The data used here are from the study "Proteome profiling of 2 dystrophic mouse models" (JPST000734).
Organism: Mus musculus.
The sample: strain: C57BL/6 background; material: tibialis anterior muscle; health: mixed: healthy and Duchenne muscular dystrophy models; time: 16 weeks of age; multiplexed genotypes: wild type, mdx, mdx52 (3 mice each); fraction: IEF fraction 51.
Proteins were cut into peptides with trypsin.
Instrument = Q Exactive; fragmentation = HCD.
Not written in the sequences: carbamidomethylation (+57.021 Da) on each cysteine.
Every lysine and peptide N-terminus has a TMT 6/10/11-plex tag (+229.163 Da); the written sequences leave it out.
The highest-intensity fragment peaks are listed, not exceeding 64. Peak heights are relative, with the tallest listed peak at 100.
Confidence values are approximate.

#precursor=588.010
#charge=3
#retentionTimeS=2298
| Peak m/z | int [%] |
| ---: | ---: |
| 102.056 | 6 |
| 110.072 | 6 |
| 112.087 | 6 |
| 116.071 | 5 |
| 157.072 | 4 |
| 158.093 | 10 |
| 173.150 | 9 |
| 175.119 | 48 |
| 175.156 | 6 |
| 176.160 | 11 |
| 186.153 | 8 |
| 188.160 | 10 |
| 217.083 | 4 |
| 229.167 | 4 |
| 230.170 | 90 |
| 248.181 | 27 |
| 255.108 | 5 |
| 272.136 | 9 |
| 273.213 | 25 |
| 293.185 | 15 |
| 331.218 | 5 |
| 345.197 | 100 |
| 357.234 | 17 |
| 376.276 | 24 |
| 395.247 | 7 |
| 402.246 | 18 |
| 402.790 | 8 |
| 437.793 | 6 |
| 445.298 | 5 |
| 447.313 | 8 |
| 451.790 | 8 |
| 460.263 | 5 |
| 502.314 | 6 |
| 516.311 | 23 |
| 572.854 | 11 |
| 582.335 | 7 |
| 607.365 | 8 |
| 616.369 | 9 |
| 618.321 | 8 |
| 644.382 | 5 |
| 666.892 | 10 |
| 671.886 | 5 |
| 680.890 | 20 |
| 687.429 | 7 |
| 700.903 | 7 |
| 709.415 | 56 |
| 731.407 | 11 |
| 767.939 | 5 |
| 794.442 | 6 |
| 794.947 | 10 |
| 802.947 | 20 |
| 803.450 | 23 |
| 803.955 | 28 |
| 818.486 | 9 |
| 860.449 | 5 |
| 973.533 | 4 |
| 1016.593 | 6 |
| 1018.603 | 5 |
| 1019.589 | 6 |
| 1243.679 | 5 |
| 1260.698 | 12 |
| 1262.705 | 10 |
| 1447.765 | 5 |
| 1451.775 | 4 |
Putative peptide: N[Deamidated]SKIEISELNR [confident]
Matched intensity: 56%; Backbone bonds with an ion: 8 of 10; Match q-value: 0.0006; Protein match: Keratin, type II cytoskeletal 1 (KRT1, P04264); Position in protein: 393-403; Protein's organism: Homo sapiens; Order not fixed by the main ion series: S2-K3, L9-N10
Ions assigned: imm E 102.056, imm R-NH3 112.087, y1-NH3 158.093, y1 175.119, internal SE 217.083, whole tag 230.170, y2-NH3 272.136, b1 345.197, b3++ 395.247, y3 402.246, internal SK 445.298, b4++ 451.790, b5++ 516.311, b6++ 572.854, parent-NH3+++ 582.335, b7-H2O++ 607.365, b7++ 616.369, y5 618.321, b8-H2O++ 671.886, b8++ 680.890, internal SKIE 687.429, y10-NH3++ 700.903, y10++ 709.415, y6 731.407, y7 860.449, y8 973.533